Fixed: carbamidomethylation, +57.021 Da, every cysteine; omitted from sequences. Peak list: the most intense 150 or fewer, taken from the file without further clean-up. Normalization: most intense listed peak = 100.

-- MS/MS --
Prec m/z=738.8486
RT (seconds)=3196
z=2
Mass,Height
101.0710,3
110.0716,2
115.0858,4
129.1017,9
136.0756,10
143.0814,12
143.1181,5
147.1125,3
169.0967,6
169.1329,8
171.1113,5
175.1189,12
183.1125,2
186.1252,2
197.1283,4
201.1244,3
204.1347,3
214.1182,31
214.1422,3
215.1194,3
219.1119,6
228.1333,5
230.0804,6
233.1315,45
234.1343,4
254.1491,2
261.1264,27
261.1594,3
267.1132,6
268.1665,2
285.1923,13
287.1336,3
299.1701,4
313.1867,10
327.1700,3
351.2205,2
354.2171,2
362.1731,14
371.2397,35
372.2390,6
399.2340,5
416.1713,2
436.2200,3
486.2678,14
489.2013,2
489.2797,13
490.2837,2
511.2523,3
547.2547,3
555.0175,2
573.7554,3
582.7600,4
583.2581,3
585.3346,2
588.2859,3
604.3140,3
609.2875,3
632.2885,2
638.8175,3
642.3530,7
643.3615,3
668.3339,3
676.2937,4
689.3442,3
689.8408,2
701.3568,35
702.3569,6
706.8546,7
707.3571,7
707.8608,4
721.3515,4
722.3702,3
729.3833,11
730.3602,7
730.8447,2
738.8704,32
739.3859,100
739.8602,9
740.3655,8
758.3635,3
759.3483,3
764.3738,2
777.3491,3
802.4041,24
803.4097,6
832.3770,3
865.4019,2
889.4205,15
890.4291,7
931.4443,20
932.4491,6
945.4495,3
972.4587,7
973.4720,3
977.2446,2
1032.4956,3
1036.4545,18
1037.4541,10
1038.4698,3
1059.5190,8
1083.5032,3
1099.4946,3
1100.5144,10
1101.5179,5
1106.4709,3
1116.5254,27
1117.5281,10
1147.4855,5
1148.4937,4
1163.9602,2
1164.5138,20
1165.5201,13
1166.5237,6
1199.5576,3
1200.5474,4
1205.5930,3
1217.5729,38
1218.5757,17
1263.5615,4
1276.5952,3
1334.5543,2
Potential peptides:
1. AAAVQM(+15.99)CSGVDPVR (99%)
Calculated mass: 1475.6861 Da | Precursor error: -2.3 ppm | Matched intensity: 32% | Bond coverage: 11 of 13 | Precursor neutral mass: 1475.683 Da
Identified fragments: y3 at 371.2397; b3 at 214.1182; y10 at 1164.5138; y9 at 1036.4545; y8 at 889.4205; y4 at 486.2678; y10 iso1 at 1165.5201; a4 at 285.1923; y1 at 175.1189; b2 at 143.0814; y7 at 729.3833; y9 iso1 at 1037.4541; b4 at 313.1867; y10-CH4SO at 1100.5144; y9-CH4SO at 972.4587; prec-CH4SO^2 iso1 at 707.3571; y6 at 642.3530; prec-CH4SO^2 at 706.8546; y8 iso1 at 890.4291; y10 iso2 at 1166.5237; y10-NH3 at 1147.4855; y10-CH4SO iso1 at 1101.5179; prec-CH4SO^2 iso2 at 707.8608; a2 at 115.0858; y10^2 at 582.7600; y10-NH3 iso1 at 1148.4937; AVQ internal at 299.1701; y10-H2O^2 at 573.7554; b3 iso1 at 215.1194; immonium Q at 101.0710; y10^2 iso1 at 583.2581; b6 at 588.2859; y6 iso1 at 643.3615; y5 at 585.3346; y11^2 at 632.2885; a3 at 186.1252; y3-NH3 at 354.2171
Likely also present: M(+15.99)ITGQETPDGGSIR [z=2] - b2 at 261.1264; b3 at 362.1731; y5 at 489.2797; b5 at 547.2547; b6 at 676.2937; y7 at 701.3568; b7 at 777.3491; y8 at 802.4041; y9 at 931.4443; y11 at 1116.5254; y12 at 1217.5729

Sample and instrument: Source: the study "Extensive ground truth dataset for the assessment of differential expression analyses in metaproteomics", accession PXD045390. Digestion protease: trypsin. The fragmentation method was HCD, and the measurements were made on Orbitrap Exploris 480.